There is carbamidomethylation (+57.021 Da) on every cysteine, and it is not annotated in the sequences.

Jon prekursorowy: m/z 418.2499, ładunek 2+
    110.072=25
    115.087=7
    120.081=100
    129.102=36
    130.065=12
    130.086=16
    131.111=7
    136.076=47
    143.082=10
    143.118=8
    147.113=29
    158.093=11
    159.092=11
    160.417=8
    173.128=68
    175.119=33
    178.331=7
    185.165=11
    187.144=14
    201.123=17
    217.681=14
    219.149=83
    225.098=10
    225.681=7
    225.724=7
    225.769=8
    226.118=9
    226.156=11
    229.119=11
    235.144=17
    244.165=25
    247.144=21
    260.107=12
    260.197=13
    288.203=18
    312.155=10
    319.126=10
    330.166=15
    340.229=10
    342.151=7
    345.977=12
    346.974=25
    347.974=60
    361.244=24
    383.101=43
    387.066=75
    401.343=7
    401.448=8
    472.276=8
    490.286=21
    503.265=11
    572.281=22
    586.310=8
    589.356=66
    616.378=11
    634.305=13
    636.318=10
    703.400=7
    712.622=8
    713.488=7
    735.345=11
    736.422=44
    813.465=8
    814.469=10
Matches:
1. VFVETLK (0.99)
Modified residues: none
Molecular formula: C40H66N8O11
Calculated mass: 834.4851 Da
Explained intensity: 37%
Taxon: Phaffia rhodozyma
Neutral mass: 834.485 Da
Order taken from the database: none
Fragment annotation:
120.081,imm(F)
129.102,y1-H2O
130.086,y1-NH3
147.113,y1
219.149,a2
247.144,b2
260.197,y2
312.155,internal VET-H2O
330.166,internal VET
361.244,y3
472.276,y4-H2O
490.286,y4
589.356,y5
736.422,y6

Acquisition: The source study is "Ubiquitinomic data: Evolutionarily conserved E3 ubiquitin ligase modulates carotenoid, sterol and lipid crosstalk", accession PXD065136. Origin (species): Phaffia rhodozyma. Sample details: strain: CBS 6938; genotype: wild type; material: cells; time: 12 h culture; extract: K-ε-GG ubiquitin remnant peptide enrichment. Peptides were generated by digestion with trypsin. Acquisition details: instrument Q Exactive HF-X, fragmentation HCD.